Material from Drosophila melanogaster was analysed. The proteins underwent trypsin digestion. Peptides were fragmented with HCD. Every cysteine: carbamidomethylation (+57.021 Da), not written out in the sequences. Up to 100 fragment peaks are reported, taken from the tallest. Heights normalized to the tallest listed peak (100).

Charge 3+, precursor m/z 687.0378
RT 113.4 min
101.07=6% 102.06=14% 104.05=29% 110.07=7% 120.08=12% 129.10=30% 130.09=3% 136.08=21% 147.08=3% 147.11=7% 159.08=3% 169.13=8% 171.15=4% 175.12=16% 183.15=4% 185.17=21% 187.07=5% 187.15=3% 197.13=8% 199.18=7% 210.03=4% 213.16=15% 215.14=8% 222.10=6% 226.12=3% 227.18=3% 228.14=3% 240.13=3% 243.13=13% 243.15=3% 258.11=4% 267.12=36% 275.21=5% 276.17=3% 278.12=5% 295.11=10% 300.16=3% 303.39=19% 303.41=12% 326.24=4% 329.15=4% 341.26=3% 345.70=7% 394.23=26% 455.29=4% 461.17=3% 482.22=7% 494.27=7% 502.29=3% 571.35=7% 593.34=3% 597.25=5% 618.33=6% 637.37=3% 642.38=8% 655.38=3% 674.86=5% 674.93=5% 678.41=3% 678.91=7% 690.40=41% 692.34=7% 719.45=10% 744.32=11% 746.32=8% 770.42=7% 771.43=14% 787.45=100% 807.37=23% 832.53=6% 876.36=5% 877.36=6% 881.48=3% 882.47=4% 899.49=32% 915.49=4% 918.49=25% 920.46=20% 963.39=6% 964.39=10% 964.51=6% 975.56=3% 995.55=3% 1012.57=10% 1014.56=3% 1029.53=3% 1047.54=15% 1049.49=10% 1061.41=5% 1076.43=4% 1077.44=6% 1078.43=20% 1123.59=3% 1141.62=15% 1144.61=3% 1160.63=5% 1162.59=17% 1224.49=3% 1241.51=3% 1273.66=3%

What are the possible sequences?
KLVTEAEQIEMPPVTFAR, almost certain, 99%

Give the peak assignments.
immonium Q at 101.07; immonium E at 102.06; immonium M at 104.05; immonium F at 120.08; internal PV-CO at 169.13; y1+ at 175.12; internal LV-CO at 185.17; internal PV at 197.13; internal LV at 213.16; internal IE-CO at 215.14; internal IE at 243.13; internal EQ at 258.11; internal AEQ at 329.15; b3+ at 341.26; y6++ at 345.70; y7++ at 394.23; y4+ at 494.27; b5+ at 571.35; y5+ at 593.34; b6+ at 642.38; y6+ at 690.40; y7-NH3+ at 770.42; b7+ at 771.43; y7+ at 787.45; b8-H2O+ at 881.48; b8+ at 899.49; y8+ at 918.49; b9-NH3+ at 995.55; b9+ at 1012.57; y9-H2O+ at 1029.53; y9+ at 1047.54; b10+ at 1141.62; y10+ at 1160.63
Apparently also in the isolation window: MYNSMFDCFR (2+), giving b2+ at 295.11; y3+ at 482.22; y4+ at 597.25; y5+ at 744.32; y8+ at 1076.43